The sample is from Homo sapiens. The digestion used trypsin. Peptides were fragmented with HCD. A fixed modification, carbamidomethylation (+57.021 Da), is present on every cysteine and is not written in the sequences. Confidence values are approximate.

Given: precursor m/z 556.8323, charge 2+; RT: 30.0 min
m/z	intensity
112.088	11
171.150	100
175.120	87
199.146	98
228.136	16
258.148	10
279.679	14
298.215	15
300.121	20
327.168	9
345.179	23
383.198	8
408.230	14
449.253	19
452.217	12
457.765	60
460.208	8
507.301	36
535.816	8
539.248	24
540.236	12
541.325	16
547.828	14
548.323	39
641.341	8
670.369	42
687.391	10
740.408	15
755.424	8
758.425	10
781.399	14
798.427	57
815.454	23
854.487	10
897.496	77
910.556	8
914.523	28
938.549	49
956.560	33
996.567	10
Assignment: VVVQENLRR
Confidence: confident
Modifications: none
Calculated mass: 1111.6462 Da
Share of listed intensity explained: 79%
Organism: Homo sapiens
Measured neutral mass: 1111.650 Da
Identified fragments:
112.088,imm(R-NH3)
171.150,a2
175.120,y1
199.146,b2
228.136,int(VQ)
279.679,y4 2+
298.215,b3
408.230,y6 2+
449.253,y7-NH3 2+
457.765,y7 2+
507.301,y8 2+
541.325,y4-NH3
547.828,p-H2O 2+
548.323,p-NH3 2+
670.369,y5-NH3
687.391,y5
798.427,y6-NH3
815.454,y6
897.496,y7-NH3
910.556,a8
914.523,y7
938.549,b8
996.567,y8-NH3